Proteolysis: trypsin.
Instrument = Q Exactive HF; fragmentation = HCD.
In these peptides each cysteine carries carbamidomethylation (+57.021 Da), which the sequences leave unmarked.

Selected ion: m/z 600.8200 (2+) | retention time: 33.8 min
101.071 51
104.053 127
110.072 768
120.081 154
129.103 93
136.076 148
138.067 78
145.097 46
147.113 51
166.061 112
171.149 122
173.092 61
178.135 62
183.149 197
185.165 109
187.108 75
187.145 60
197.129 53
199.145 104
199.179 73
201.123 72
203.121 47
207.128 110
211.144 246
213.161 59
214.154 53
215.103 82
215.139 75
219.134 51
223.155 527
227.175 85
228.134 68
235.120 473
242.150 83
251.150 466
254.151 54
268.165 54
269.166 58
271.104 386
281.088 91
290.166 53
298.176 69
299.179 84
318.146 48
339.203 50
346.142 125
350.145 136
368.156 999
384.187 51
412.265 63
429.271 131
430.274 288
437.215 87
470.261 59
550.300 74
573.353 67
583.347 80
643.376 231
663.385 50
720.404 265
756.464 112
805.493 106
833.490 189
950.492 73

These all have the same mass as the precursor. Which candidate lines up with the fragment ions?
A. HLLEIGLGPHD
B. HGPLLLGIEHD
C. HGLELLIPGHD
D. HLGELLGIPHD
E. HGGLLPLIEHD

The answer is D. Counting the matched b and y ions gives 6 for A, 1 for B, 4 for C, 9 for D and 1 for E.

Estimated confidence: 0.99
Peak assignments: 368.156 y3, 110.072 imm(H), 223.155 a2, 235.120 PH internal, 251.150 b2, 271.104 y2, 720.404 b7, 211.144 IP internal, 183.149 IP-CO internal, 833.490 b8, 350.145 y3-H2O, 805.493 a8, 437.215 b4, 227.175 LL internal, 550.300 b5, 199.179 LL-CO internal, 950.492 y9, 268.165 GIP internal, 663.385 b6